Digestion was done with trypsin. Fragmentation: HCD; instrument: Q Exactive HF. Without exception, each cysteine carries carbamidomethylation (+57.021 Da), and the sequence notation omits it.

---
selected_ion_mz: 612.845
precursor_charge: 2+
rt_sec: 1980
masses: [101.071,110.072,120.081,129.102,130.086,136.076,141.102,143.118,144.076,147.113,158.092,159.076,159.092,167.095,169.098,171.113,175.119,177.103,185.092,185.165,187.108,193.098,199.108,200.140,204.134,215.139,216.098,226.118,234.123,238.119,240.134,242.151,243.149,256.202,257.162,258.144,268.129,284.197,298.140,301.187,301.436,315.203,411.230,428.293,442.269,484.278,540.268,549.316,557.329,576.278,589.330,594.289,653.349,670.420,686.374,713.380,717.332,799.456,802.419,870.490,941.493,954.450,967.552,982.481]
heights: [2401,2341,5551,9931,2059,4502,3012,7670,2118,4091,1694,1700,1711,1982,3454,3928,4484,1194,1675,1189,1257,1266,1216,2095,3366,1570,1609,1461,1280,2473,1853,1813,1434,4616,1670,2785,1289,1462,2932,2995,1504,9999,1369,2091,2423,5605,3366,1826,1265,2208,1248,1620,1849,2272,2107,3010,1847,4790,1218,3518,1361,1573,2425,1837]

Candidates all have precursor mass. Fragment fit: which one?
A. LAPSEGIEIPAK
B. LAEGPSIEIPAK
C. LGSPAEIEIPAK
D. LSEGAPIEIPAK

Best fit: C
How many b and y ions match? 5 for A, 5 for B, 11 for C and 5 for D.

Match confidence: 99%
Assigned peaks: y1-H2O = 129.102 | y1-NH3 = 130.086 | a2 = 143.118 | y1 = 147.113 | b2 = 171.113 | y2-H2O = 200.140 | b3-H2O = 240.134 | b3 = 258.144 | PAE internal = 298.140 | y3 = 315.203 | y4 = 428.293 | y9(2+) = 484.278 | PAEIE internal = 540.268 | y5 = 557.329 | PAEIEI internal = 653.349 | y6 = 670.420 | y7 = 799.456 | y8 = 870.490 | y9 = 967.552